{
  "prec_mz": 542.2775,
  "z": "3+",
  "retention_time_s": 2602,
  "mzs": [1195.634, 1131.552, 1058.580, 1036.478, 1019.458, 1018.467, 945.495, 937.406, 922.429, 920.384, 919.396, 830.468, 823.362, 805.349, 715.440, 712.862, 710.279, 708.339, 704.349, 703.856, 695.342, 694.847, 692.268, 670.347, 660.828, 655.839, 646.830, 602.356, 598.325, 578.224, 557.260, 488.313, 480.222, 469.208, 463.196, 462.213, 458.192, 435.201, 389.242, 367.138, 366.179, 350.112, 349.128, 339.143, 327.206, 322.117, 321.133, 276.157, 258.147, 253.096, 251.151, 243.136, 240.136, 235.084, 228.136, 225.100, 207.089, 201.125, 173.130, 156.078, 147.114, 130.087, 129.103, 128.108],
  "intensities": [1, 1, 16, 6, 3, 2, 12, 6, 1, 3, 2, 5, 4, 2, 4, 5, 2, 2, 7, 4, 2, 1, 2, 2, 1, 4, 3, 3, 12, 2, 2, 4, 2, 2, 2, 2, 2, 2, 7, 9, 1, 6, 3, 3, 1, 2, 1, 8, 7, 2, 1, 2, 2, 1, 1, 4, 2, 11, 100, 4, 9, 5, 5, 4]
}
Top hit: SLNN[Deamidated]HLDDLNVLEK
Confidence in the match: 90%
Runners-up: SLN[Deamidated]NHLDDLNVLEK (10%)
Localization is not certain.
Mods: deamidation on N4
Fragment ions (top candidate): 147.114 y1, 276.157 y2, 389.242 y3, 488.313 y4, 602.356 y5, 715.440 y6, 830.468 y7, 945.495 y8, 1058.580 y9, 1195.634 y10, 598.325 y10(2+), 655.839 y11(2+), 712.862 y12(2+), 201.125 b2, 129.103 y1-18, 130.087 y1-17, 258.147 y2-18, 646.830 y11-18(2+), 703.856 y12-18(2+), 704.349 y12-17(2+), 173.130 a2, 225.100 internal-N[Deamidated]H-28, 228.136 internal-LN, 243.136 internal-LE, 251.151 internal-HL, 253.096 internal-N[Deamidated]H, 327.206 internal-LNV, 366.179 internal-N[Deamidated]HL, 367.138 internal-NN[Deamidated]H, 458.192 internal-DDLN, 480.222 internal-LNN[Deamidated]H

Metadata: Protein cleavage by trypsin. Instrument: Orbitrap Exploris 480; fragmentation: HCD.